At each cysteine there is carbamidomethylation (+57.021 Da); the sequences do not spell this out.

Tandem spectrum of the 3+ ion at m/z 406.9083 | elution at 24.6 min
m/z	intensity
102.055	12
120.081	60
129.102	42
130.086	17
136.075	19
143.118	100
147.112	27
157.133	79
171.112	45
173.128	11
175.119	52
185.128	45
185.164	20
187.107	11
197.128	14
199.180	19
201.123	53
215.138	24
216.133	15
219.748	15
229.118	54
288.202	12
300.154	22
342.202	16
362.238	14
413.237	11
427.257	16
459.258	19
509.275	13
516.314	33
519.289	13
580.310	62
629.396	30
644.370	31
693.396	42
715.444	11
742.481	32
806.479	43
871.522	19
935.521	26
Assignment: LAVELLAM(+15.99)SKK
Confidence: 65%
Other candidates: IAVELLAM(+15.99)SKK 35%
Peaks accounted for, taking the likeliest candidate: 102.055 immonium E; 129.102 y1-H2O; 130.086 y1-NH3; 147.112 y1; 157.133 a2; 185.128 b2; 300.154 int AVE; 342.202 int VEL; 362.238 y3; 413.237 b4; 427.257 int ELLA; 459.258 y8-H2O 2+; 509.275 y4; 516.314 y5-CH4SO; 580.310 y5; 629.396 y6-CH4SO; 693.396 y6; 742.481 y7-CH4SO; 806.479 y7; 871.522 y8-CH4SO; 935.521 y8

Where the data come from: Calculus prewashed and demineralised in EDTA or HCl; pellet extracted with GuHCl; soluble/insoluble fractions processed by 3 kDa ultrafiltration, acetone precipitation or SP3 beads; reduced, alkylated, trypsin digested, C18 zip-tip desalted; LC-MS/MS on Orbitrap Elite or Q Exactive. Sample conditions: organism: Homo sapiens; material: ancient dental calculus; protein fraction: insoluble (GuHCl). Protein digestion was performed with trypsin.